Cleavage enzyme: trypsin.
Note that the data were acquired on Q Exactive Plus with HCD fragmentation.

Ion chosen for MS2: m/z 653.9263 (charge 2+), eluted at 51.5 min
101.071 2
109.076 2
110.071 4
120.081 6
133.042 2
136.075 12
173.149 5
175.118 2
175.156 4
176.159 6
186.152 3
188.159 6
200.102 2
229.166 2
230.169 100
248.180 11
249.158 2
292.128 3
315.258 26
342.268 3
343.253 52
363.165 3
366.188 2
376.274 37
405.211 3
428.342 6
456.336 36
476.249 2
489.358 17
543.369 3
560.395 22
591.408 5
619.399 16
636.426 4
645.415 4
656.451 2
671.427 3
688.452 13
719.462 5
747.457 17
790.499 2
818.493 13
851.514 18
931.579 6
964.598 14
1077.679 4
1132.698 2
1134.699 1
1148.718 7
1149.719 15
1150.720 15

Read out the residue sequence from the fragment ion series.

The precursor at m/z 653.9263 with charge 2+ has a neutral mass of 1305.838 Da.

y series read C-terminus first; origin at water plus a proton (19.018):
y1 376.274: +357.256 = K(+229.16)
y2 489.358: +113.084 = L/I
y3 560.395: +71.037 = A
y4 688.452: +128.057 = Q
y5 851.514: +163.062 = Y
y6 964.598: +113.084 = L/I
From the final y ion to the whole peptide (MH+): 342.25 = L/I with the terminal +229.16

b series, N-terminal end first, starting from the mass of a proton (1.007):
b1 343.253: +342.246 = L/I with the terminal +229.16
b2 456.336: +113.083 = L/I
b3 619.399: +163.063 = Y
b4 747.457: +128.058 = Q
b5 818.493: +71.036 = A
b6 931.579: +113.086 = L/I
Taking water and the last b ion from MH+ leaves 357.26 = K(+229.16)

Peptide matched to the spectrum: [TMT6plex]-LLYQALK[TMT6plex], computed mass 1305.843 Da. Telling L from I takes more than these masses.

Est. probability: 0.99
Annotated peaks: 376.274 (y1); 489.358 (y2); 560.395 (y3); 688.452 (y4); 851.514 (y5); 964.598 (y6); 343.253 (b1); 456.336 (b2); 619.399 (b3); 747.457 (b4); 818.493 (b5); 931.579 (b6); 543.369 (y3-NH3); 671.427 (y4-NH3); 315.258 (a1); 428.342 (a2); 591.408 (a3); 719.462 (a4); 790.499 (a5); 645.415 (p-NH3(2+)); 200.102 (internal QA); 292.128 (internal YQ); 363.165 (internal YQA); 405.211 (internal LYQ); 476.249 (internal LYQA); 101.071 (imm(Q)); 136.075 (imm(Y)); 230.169 (tag ion)